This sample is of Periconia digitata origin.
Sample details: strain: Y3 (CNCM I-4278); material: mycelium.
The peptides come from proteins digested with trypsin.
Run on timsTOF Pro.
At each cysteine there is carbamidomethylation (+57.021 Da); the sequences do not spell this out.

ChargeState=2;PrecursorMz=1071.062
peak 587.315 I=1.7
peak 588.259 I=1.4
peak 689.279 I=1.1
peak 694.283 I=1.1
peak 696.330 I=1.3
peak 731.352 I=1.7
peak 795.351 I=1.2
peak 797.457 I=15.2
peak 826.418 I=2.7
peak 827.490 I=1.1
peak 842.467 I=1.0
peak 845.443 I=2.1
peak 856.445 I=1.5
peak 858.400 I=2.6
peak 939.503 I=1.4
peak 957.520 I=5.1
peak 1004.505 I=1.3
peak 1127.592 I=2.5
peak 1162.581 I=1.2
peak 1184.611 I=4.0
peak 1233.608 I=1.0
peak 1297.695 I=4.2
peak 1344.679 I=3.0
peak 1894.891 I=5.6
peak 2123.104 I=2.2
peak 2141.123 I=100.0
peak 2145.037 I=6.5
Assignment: ATIAGTDTLIGGCIPLQQGVR, 0.90
PTMs: only the fixed ones | Elemental formula: C91H157N27O30S | Calculated mass: 2140.1310 Da | Intensity explained: 81% | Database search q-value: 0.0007 | Protein: N-acetylglucosamine-6-phosphate deacetylase (PDIGIT_LOCUS12727, A0A9W4URB7) | Species: Periconia digitata | Observed mass: 2140.109 Da
Interpreted peaks: precursor = 2141.123 | y7 = 797.457 | b10 = 957.520 | y12 = 1297.695 | y11 = 1184.611 | b14 = 1344.679 | b9-18 = 826.418 | y10 = 1127.592 | b8 = 731.352 | b10-18 = 939.503